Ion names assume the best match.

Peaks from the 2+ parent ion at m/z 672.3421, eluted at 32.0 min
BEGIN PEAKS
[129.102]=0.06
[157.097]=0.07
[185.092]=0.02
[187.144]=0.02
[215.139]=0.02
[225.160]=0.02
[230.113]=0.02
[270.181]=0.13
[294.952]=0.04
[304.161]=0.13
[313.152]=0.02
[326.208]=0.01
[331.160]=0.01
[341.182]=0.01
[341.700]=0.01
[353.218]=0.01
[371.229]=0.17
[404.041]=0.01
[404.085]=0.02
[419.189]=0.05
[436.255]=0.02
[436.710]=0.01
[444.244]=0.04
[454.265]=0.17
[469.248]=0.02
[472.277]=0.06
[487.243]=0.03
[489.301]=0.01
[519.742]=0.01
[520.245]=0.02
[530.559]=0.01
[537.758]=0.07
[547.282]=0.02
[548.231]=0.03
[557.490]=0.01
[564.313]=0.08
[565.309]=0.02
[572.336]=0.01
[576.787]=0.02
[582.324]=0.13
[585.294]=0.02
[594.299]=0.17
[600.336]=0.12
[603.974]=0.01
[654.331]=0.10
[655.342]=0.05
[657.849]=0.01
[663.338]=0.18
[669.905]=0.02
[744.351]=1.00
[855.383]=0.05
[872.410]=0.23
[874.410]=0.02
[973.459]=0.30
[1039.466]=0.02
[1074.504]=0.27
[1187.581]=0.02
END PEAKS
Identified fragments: y2 304.161, y3 419.189, y4 548.231, y6 744.351, y7 872.410, y7++ 436.710, y8 973.459, y9 1074.504, y9++ 537.758, y10 1187.581, y10++ 594.299, b2 157.097, b3 270.181, b4 371.229, b5 472.277, b6 600.336, y7-NH3 855.383, y10-H2O++ 585.294, b4-H2O 353.218, b5-H2O 454.265, b6-H2O 582.324, a2 129.102, a6 572.336, precursor-H2O++ 663.338, int(LT-CO) 187.144, int(LT) 215.139, int(TQ) 230.113, int(TTQ-H2O) 313.152, int(TTQ) 331.160, int(LTTQ) 444.244
Shortlist: {"GVLTTQPVEDER": "secure"}
Modifications: none
Elemental formula: C56H94N16O22
Monoisotopic mass: 1342.6729 Da
Precursor mass error: -2.4 ppm
Matched intensity: 85%
Bond coverage: 8 of 11
From protein: Asparagine synthetase domain-containing protein 1 (ASNSD1, Q9NWL6)
Protein positions: 58-69
Taxon: Homo sapiens
Stretches of unproven order: G1-V2, P7-V8, E11-R12

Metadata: Organism: Homo sapiens. The digest was prepared with trypsin. How were the ions fragmented? By HCD.